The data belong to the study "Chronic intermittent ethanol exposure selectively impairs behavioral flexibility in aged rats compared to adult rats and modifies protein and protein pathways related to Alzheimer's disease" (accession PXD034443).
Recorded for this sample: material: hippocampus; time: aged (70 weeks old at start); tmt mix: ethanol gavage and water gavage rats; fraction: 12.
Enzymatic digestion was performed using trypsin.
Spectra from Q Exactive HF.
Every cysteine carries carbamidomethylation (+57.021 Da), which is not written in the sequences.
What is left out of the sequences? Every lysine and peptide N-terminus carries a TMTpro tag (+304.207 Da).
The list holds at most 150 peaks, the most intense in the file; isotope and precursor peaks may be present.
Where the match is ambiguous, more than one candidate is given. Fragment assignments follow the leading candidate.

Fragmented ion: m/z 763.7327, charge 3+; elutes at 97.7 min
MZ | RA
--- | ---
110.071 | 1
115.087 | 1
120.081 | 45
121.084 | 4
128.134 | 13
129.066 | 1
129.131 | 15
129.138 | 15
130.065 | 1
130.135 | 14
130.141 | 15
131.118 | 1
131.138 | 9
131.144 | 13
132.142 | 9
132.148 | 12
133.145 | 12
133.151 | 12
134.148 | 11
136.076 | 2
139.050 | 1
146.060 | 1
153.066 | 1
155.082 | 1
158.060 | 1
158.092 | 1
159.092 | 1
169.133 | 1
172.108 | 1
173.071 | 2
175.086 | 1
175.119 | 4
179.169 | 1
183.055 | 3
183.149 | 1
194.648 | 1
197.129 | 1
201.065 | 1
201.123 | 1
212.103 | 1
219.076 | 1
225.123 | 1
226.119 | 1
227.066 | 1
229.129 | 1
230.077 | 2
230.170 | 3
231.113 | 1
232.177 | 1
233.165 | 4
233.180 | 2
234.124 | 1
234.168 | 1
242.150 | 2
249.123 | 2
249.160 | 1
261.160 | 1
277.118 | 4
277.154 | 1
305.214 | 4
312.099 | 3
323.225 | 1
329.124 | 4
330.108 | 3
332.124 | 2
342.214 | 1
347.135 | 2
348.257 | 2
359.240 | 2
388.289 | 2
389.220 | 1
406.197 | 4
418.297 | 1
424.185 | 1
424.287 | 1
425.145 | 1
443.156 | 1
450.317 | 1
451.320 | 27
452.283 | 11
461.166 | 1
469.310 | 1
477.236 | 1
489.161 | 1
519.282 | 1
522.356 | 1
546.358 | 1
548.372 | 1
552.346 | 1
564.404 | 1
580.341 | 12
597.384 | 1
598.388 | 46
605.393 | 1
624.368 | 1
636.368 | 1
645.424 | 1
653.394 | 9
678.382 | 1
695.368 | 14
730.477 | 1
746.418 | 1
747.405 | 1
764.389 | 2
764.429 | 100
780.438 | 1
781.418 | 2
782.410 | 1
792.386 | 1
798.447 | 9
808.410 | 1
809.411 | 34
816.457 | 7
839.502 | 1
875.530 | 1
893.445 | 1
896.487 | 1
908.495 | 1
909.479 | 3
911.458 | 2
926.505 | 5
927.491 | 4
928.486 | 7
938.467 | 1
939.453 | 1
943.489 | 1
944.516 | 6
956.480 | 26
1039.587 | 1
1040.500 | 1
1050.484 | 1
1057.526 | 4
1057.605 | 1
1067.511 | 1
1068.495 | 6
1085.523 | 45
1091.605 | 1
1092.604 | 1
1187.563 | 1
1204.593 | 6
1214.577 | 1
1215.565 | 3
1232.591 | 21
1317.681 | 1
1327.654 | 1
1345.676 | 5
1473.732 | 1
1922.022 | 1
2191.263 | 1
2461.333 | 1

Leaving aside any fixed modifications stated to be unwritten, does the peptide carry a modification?
Yes, it is modified: dioxidation on W10.

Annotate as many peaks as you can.
120.081 imm(F)
121.084 imm(F) iso1
128.134 reporter
129.131 reporter
129.138 reporter
130.135 reporter
130.141 reporter
131.138 reporter
131.144 reporter
132.142 reporter
132.148 reporter
133.145 reporter
133.151 reporter
134.148 reporter
159.092 imm(W)
230.077 internal DN
233.165 internal FI-CO
234.168 internal FI-CO iso1
242.150 internal IQ
249.123 internal FE-CO
261.160 internal FI
277.118 internal FE
305.214 cleaved tag
347.135 internal QW(+31.99)
389.220 internal FIQ
424.185 internal FEF
424.287 a1+
451.320 y1+
452.283 b1+
552.346 a2+
580.341 b2+
598.388 y2+
695.368 b3+
781.418 a4+
792.386 b4-NH3+
798.447 y3-H2O+
809.411 b4+
816.457 y3+
926.505 y4-H2O+
927.491 y4-NH3+
928.486 a5+
938.467 b5-H2O+
939.453 b5-NH3+
944.516 y4+
956.480 b5+
1057.526 a6+
1057.605 y5+
1067.511 b6-H2O+
1068.495 b6-NH3+
1085.523 b6+
1204.593 a7+
1214.577 b7-H2O+
1215.565 b7-NH3+
1232.591 b7+
1317.681 a8+
1327.654 b8-H2O+
1345.676 b8+
1473.732 b9+

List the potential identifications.
FQDNFEFIQW(+31.99)FK
Probability correct: 0.90

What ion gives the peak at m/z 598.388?
The annotation at m/z 598.388 is y2+, which stands for the last 2 residues (FK), charge 1+.

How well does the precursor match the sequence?
With a calculated m/z of 763.7327, the error comes to 0.0 ppm.